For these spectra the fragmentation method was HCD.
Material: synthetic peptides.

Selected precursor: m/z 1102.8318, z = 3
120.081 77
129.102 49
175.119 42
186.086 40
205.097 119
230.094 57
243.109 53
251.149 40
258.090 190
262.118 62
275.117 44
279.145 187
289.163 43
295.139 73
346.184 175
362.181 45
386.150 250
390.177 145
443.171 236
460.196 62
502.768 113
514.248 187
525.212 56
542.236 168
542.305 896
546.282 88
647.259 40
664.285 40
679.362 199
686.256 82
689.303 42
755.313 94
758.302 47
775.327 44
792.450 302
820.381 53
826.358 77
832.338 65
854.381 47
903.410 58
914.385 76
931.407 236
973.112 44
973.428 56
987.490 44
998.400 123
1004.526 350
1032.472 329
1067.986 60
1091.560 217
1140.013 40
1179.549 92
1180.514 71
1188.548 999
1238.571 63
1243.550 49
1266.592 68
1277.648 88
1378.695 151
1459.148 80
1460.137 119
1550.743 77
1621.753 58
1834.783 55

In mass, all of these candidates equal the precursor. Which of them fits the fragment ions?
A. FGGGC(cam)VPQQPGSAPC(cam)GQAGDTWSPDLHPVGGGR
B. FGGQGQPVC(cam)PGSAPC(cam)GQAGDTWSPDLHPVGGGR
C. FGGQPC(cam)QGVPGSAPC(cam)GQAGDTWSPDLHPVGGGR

C, namely FGGQPC(cam)QGVPGSAPC(cam)GQAGDTWSPDLHPVGGGR. In terms of matched b and y ions, the counts are 22 for A, 24 for B and 28 for C.

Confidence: near certain, 99%
Peak labels:
1188.548 → y24(2+)
542.305 → y6
1004.526 → y10
1032.472 → y20(2+)
792.450 → y8
386.150 → internal QPC(cam)
931.407 → b9
443.171 → internal GQPC(cam)
1091.560 → y11
679.362 → y7
258.090 → internal PC(cam)
346.184 → y4
542.236 → internal PC(cam)QGV
1378.695 → y13
390.177 → b4
205.097 → b2
502.768 → y10(2+)
1179.549 → y24-18(2+)
1277.648 → y12
546.282 → y11(2+)
1459.148 → y29(2+)
1550.743 → y15
120.081 → imm F
914.385 → b9-17
1266.592 → y26(2+)
832.338 → b8
262.118 → b3
1067.986 → y21(2+)
1621.753 → y16
903.410 → a9
230.094 → internal PC(cam)-28
243.109 → internal GGQ
1243.550 → b13
758.302 → b7-17
362.181 → a4
775.327 → b7
987.490 → y10-17
289.163 → y3
175.119 → y1
186.086 → internal GQ
647.259 → b6
251.149 → internal LH
1140.013 → y23(2+)